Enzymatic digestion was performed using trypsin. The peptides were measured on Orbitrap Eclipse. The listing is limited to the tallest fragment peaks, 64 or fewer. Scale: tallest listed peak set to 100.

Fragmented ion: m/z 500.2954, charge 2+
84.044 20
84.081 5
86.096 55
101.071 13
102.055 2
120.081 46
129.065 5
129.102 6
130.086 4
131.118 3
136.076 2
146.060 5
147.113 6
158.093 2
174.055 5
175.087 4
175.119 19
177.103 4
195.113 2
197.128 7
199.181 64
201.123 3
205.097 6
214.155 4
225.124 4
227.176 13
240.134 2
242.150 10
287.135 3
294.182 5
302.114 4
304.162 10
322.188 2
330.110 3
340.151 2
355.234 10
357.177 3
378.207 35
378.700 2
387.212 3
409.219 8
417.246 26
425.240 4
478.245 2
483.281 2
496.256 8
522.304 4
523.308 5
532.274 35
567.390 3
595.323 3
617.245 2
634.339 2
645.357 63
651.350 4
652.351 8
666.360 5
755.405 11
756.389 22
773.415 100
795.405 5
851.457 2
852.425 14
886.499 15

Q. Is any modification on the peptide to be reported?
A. Nope.

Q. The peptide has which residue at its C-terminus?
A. R (arginine).

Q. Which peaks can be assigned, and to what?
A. y6+ (773.415) | a2+ (199.181) | y5+ (645.357) | immonium L/I (86.096) | y4+ (532.274) | y6-H2O++ (378.207) | y3+ (417.246) | y6-NH3+ (756.389) | immonium E-H2O (84.044) | y1+ (175.119) | y7+ (886.499) | b2+ (227.176) | immonium Q (101.071) | y6-H2O+ (755.405) | internal LQ (242.150) | b3+ (355.234) | y2+ (304.162) | internal LQ-CO (214.155) | internal QLD (357.177) | y2-NH3+ (287.135) | y6++ (387.212) | immonium E (102.055) | y6-NH3++ (378.700) | y1-NH3+ (158.093)

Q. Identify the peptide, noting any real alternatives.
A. LLQLDIER
Conf.: high

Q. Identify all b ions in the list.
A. b2 and b3.

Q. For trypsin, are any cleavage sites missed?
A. No missed cleavages.

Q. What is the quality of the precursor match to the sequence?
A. Calculated m/z 500.2953 implies an error of +0.2 ppm.

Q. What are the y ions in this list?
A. y1, y2, y3, y4, y5, y6 and y7.